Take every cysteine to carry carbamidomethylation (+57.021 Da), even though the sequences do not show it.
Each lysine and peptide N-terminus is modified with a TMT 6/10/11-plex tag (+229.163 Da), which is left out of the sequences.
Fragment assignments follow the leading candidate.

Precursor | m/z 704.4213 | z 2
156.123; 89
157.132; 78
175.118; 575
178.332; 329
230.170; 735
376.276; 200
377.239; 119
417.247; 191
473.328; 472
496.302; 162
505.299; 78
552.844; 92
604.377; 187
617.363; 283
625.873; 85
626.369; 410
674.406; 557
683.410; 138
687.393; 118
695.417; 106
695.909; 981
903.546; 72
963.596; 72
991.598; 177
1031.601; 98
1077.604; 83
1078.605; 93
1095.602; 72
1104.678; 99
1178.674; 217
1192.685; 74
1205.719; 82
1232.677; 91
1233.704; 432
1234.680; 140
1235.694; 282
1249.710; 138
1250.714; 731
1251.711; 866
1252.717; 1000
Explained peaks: 695.909 (prec-NH3++), 230.170 (whole tag), 175.118 (y1+), 1233.704 (b6+), 617.363 (b6++), 417.247 (y3+), 991.598 (b4+), 496.302 (b4++), 377.239 (b1+), 695.417 (prec-H2O++), 1104.678 (b5+), 1031.601 (y6+), 552.844 (b5++), 505.299 (b2+), 903.546 (y5+), 963.596 (a4+)
Leading candidate: FQKELER (95%)
PTMs: only the fixed ones
Molecular formula: C58[13C]8H108N14[15N]2O17
Error: -0.5 ppm
Explained intensity: 40%
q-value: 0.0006
Protein match: Large ribosomal subunit protein mL44 (MRPL44, Q9H9J2)
Position in protein: 41-47
Protein's organism: Homo sapiens
Precursor neutral mass: 1406.828 Da
Residues whose order the peaks leave open: K3-E4

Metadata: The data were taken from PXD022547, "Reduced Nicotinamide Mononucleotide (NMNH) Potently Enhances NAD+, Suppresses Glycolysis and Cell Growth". Origin (species): Homo sapiens. Sample conditions: material: cultured cells. Proteins were digested with trypsin. MS/MS on Orbitrap Fusion Lumos, fragmentation by HCD.